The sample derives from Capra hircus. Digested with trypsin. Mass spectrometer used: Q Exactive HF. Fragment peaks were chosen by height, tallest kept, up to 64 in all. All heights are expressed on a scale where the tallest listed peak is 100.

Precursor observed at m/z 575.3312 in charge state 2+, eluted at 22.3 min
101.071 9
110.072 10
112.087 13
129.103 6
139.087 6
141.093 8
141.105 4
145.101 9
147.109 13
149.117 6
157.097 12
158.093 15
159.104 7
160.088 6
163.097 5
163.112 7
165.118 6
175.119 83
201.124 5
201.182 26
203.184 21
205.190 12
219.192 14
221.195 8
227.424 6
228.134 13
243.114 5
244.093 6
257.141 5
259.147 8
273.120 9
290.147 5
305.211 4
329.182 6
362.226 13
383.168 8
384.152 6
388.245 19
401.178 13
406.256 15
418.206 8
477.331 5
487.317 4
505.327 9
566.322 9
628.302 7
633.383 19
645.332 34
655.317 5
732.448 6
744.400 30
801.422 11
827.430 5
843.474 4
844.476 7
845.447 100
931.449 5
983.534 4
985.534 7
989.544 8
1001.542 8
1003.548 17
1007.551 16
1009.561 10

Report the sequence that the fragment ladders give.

Precursor (2+) at m/z 575.3312: neutral mass 1148.648 Da.

Stepping through the y ions from the C-terminus, beginning from water plus a proton (19.018):
y1 175.119: +156.101 = R
y2 290.147: +115.028 = D
y3 418.206: +128.059 = Q
y(n) 645.332: +227.126 = a gap that fits A + R, or L/I + N, or Q + V (order open)
y(n) 744.400: +99.068 = V
Interval from the last y ion to the full peptide (MH+): 405.26 = T with the terminal +304.21

The b ladder begins at 1.007 (a proton) and is read from the N-terminus:
b1 406.256: +405.249 = T with the terminal +304.21
b2 505.327: +99.071 = V
b(n) 633.383: +128.056 = a gap that fits Q, or A + G (order open)
b(n) 732.448: +99.065 = V
How far from the last b ion to MH+ minus water? 399.20 = residues not identified by this step

Result: [+304.2054]-TV<128.056>VQDR, incomplete where a mass is shown.

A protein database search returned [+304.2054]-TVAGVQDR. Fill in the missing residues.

AG weighs 128.059, for the gap of 128.056.
The whole peptide comes to 1148.646 Da, against 1148.648 measured.

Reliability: 0.99
Interpreted peaks:
101.071  imm. Q
112.087  imm. R-NH3
158.093  y1-NH3
175.119  y1
228.134  internal VAG
273.120  y2-NH3
290.147  y2
305.211  whole tag
401.178  y3-NH3
406.256  b1
418.206  y3
477.331  a2
487.317  b2-H2O
505.327  b2
566.322  precursor-H2O^2+
628.302  y6-NH3
633.383  b4
645.332  y6
732.448  b5
744.400  y7
843.474  b6-NH3